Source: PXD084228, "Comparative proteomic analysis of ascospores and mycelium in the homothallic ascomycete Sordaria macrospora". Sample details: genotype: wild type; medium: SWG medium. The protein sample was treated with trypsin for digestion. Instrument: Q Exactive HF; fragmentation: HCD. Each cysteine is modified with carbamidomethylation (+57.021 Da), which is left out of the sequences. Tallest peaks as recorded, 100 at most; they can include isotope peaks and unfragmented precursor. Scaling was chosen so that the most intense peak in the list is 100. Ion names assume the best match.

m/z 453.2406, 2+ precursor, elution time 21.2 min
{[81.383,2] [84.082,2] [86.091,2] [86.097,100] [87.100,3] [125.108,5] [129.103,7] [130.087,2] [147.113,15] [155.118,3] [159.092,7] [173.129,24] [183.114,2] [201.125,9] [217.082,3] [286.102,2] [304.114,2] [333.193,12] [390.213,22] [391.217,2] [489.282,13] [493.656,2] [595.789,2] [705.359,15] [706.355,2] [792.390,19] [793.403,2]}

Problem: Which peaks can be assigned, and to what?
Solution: 147.11 y1, 333.19 y2, 390.21 y3, 489.28 y4, 705.36 y6, 792.39 y7, 201.13 b2, 129.10 y1-H2O, 130.09 y1-NH3, 183.11 b2-H2O, 173.13 a2, 217.08 internal-SE, 286.10 internal-SSE-H2O, 304.11 internal-SSE, 84.08 immonium K-NH3, 86.10 immonium L/I, 159.09 immonium W, 87.10 immonium L/I isotope, 391.22 y3 isotope

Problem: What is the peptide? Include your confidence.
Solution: LSSEVGWK
Confidence: confident

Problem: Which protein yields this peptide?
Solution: 60S ribosomal protein L16 (SMACR_03924, A0A8S9A469), residues 143 to 150.

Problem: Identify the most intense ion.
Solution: The peak at m/z 86.097 is immonium L/I: the immonium ion of leucine or isoleucine.